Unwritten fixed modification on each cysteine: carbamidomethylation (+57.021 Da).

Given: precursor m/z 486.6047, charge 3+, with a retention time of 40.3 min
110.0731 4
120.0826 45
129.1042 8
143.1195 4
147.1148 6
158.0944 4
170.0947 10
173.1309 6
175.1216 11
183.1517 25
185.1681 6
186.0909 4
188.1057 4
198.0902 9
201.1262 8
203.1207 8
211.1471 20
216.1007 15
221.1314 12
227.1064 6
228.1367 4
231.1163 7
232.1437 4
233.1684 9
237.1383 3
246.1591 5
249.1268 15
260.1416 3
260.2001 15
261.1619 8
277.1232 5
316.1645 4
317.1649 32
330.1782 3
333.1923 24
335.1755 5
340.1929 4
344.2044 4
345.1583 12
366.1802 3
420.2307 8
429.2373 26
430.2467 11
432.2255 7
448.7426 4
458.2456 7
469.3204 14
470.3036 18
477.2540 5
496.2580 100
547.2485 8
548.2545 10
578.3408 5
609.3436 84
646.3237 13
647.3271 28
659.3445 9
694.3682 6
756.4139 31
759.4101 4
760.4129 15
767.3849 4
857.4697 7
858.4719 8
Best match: IVVHELPYM(+15.99)VNK
Reliability: 90%
Lower-ranked matches: n/a
Modifications: oxidation on M9
Formula: C67H108N16O18S
Error: +12.0 ppm
Share of listed intensity explained: 20%
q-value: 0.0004
Fragment assignments:
110.0731 4 immonium H
120.0826 45 unassigned
129.1042 8 unassigned
143.1195 4 unassigned
147.1148 6 y1
158.0944 4 unassigned
170.0947 10 unassigned
173.1309 6 unassigned
175.1216 11 unassigned
183.1517 25 unassigned
185.1681 6 a2
186.0909 4 unassigned
188.1057 4 unassigned
198.0902 9 unassigned
201.1262 8 unassigned
203.1207 8 unassigned
211.1471 20 unassigned
216.1007 15 unassigned
221.1314 12 unassigned
227.1064 6 unassigned
228.1367 4 unassigned
231.1163 7 unassigned
232.1437 4 unassigned
233.1684 9 unassigned
237.1383 3 unassigned
246.1591 5 unassigned
249.1268 15 unassigned
260.1416 3 unassigned
260.2001 15 unassigned
261.1619 8 unassigned
277.1232 5 unassigned
316.1645 4 unassigned
317.1649 32 unassigned
330.1782 3 unassigned
333.1923 24 unassigned
335.1755 5 unassigned
340.1929 4 unassigned
344.2044 4 unassigned
345.1583 12 unassigned
366.1802 3 unassigned
420.2307 8 unassigned
429.2373 26 unassigned
430.2467 11 unassigned
432.2255 7 y7-NH3++
448.7426 4 unassigned
458.2456 7 unassigned
469.3204 14 unassigned
470.3036 18 unassigned
477.2540 5 unassigned
496.2580 100 y8-H2O++
547.2485 8 unassigned
548.2545 10 unassigned
578.3408 5 b5
609.3436 84 unassigned
646.3237 13 unassigned
647.3271 28 b11-H2O++
659.3445 9 unassigned
694.3682 6 unassigned
756.4139 31 unassigned
759.4101 4 unassigned
760.4129 15 unassigned
767.3849 4 y6
857.4697 7 unassigned
858.4719 8 unassigned

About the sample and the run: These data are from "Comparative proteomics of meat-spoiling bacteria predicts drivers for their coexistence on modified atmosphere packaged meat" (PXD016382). Sample conditions: material: bacterial cells; medium: meat simulation medium; time: exponential growth phase. Proteins were cut into peptides with trypsin. Spectra from Q Exactive HF-X, fragmentation method HCD.